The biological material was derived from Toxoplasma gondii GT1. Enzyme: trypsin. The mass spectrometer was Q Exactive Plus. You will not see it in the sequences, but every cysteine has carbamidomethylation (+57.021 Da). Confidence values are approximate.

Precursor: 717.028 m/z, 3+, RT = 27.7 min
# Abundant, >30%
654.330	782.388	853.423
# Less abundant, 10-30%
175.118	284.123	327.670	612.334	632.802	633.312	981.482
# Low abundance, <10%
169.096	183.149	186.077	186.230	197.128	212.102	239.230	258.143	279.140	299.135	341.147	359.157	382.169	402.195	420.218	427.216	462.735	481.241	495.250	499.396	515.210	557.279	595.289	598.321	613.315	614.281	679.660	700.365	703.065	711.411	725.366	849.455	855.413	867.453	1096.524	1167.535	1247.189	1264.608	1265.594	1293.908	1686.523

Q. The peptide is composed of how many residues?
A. 23 amino acid residues.

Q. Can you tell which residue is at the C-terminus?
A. Arginine, written R.

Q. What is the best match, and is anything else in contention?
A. LPNSTVVSSPADGAAGAPHSGTR (very high)

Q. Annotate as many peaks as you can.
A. 169.096 [PA internal], 175.118 [y1], 183.149 [a2], 212.102 [PN internal], 279.140 [y5++], 284.123 [PAD internal], 299.135 [PNS internal], 327.670 [y6++], 402.195 [NSTV internal], 420.218 [y4], 427.216 [y9++], 462.735 [y10++], 495.250 [b5-H2O], 557.279 [y5], 598.321 [PNSTVV internal], 612.334 [b6], 632.802 [y14++], 654.330 [y6], 725.366 [y7], 782.388 [y8], 853.423 [y9], 867.453 [b9-H2O], 981.482 [y11], 1167.535 [y13], 1264.608 [y14]

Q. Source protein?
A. Helicase associated domain (Ha2) protein (TGGT1_318440, S7UJM8), residues 1310 to 1332.